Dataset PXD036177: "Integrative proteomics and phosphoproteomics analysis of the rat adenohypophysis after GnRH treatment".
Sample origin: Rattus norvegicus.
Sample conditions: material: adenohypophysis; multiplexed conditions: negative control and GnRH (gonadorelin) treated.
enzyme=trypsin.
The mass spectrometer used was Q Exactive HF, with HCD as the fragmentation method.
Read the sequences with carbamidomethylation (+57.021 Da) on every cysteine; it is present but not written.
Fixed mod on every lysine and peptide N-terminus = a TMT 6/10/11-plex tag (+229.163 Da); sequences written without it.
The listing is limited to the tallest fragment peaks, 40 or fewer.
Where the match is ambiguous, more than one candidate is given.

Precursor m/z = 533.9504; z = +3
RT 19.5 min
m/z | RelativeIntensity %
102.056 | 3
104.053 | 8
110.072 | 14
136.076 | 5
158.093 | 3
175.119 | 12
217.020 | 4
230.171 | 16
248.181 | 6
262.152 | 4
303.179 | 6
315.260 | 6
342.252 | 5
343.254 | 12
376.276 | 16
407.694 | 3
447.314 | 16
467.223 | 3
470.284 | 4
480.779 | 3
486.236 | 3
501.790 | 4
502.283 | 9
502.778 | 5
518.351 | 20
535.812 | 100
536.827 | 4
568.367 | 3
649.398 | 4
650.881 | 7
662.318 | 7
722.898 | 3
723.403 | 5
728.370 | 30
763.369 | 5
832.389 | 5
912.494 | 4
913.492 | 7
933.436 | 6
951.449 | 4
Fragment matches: 376.28 y1 +K | 447.31 y2 +A | 518.35 y3 +A | 649.40 y4 +M | 662.32 b4 | 763.37 b5 +T | 951.45 b7 +ST | 832.39 b6-H2O | 933.44 b7-H2O | 102.06 imm. E | 104.05 imm. M | 230.17 tag ion
Hits:
1. SESETSTMAAK (99%)
Mods: only the fixed ones
Chemical formula: C60[13C]8H116N14[15N]2O25S
Monoisotopic mass: 1598.8227 Da
Error: +4.1 ppm
Intensity explained: 29%
Bonds covered: 6 of 10
Taxon: Rattus norvegicus
Order not fixed by the main ion series: S1-E4, S6-T7